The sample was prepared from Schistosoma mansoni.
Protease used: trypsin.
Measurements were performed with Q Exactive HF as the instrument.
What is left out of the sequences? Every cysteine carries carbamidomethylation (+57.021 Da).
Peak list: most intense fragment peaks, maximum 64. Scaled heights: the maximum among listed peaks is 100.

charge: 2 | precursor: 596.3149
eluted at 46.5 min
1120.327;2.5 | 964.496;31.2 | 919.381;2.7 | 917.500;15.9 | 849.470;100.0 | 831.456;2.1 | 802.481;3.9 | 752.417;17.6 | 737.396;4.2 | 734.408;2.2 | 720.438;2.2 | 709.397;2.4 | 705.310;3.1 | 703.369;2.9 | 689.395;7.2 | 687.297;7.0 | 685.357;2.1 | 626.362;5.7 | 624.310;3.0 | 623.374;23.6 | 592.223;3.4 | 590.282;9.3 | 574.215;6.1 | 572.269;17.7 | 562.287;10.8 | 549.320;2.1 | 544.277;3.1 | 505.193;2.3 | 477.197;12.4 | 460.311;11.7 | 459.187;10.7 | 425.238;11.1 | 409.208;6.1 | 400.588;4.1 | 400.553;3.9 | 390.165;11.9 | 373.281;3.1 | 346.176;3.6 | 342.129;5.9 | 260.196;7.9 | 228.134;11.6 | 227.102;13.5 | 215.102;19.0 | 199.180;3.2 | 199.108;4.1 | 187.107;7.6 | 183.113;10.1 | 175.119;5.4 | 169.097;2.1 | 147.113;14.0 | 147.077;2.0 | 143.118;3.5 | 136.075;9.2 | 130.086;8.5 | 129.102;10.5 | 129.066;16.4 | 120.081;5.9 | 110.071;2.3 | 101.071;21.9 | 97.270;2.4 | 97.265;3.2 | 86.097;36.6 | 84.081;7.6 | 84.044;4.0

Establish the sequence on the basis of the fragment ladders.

The uncharged mass of the precursor at m/z 596.3149 (2+) is 1190.615 Da.

y ions in order from the C-terminus, measured from water plus a proton (19.018):
y1 147.113: +128.095 = K
y2 260.196: +113.083 = L/I
y3 373.281: +113.085 = L/I
y4 460.311: +87.030 = S
y5 623.374: +163.063 = Y
y6 752.417: +129.043 = E
y7 849.470: +97.053 = P
y8 964.496: +115.026 = D
End of the y ladder to MH+: 227.13 = a gap that may be A + R, or L/I + N, or Q + V (this step gives no order)

For the b series, read from the N-terminus and start from a proton (1.007):
b? 129.066: +128.059 = a gap that may be Q, or A + G (this step gives no order)
b? 228.134: +99.068 = V

Together the steps give <gap 128.059>VDPEYSLLK, with each open stretch written as its mass. Mass does not tell L from I, so L stands for either.

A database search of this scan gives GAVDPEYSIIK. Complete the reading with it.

128.059 = GA (calculated 128.059)
The peptide's calculated mass is 1190.618 Da.

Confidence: high, 99%
Peak identities: y7 849.470, L/I immonium 86.097, y8 964.496, y5 623.374, a2 101.071, internal VD 215.102, y6 752.417, b2 129.066, y1 147.113, internal PE 227.102, internal PEYS 477.197, internal PEY 390.165, y4 460.311, b3 228.134, y7++ 425.238, y1-H2O 129.102, internal PEYSI 590.282, Y immonium 136.075, y1-NH3 130.086, y2 260.196, K-NH3 immonium 84.081, internal VD-CO 187.107, internal DPE 342.129, internal PE-CO 199.108, E-H2O immonium 84.044, y3 373.281, internal PEYSII 703.369, internal DPEY 505.193, y6-H2O 734.408, y7-H2O 831.456